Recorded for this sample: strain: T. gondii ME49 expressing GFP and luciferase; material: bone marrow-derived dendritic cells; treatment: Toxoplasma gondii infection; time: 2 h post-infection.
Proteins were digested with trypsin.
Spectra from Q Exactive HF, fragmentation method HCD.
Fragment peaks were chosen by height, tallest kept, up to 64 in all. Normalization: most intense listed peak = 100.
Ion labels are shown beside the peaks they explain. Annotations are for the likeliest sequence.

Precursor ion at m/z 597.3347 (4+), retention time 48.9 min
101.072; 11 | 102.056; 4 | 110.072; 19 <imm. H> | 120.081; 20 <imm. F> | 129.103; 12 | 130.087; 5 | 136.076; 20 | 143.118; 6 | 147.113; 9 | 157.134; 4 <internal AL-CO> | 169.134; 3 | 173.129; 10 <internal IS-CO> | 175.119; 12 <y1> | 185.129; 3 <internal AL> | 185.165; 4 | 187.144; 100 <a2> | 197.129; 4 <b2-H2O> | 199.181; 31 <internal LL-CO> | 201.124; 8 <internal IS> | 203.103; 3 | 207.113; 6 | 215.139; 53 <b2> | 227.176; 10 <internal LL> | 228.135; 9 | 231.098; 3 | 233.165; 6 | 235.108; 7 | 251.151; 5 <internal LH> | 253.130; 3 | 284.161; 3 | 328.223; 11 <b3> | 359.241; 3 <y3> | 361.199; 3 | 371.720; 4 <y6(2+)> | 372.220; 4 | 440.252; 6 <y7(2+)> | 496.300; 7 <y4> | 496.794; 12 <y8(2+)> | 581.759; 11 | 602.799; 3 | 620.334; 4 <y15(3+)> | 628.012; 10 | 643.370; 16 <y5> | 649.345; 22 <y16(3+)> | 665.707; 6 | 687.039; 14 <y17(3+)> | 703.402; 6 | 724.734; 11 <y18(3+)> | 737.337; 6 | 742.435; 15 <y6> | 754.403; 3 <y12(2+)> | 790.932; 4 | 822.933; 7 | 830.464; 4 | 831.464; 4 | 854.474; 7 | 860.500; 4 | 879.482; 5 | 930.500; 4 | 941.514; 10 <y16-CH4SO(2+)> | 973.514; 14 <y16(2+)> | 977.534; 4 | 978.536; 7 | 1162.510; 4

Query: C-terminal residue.
R (arginine).

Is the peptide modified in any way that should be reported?
Yes. Modification list: oxidation on M11.

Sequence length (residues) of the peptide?
20 residues.

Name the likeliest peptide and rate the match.
TLLISTLHRPM[+15.9949]DLHVFHALR
Confidence in the match: very strong, 99%
Runners-up: none in contention

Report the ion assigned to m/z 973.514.
The signal at m/z 973.514 corresponds to y16(2+), namely the last 16 residues (STLHRPMDLHVFHALR), charge 2+.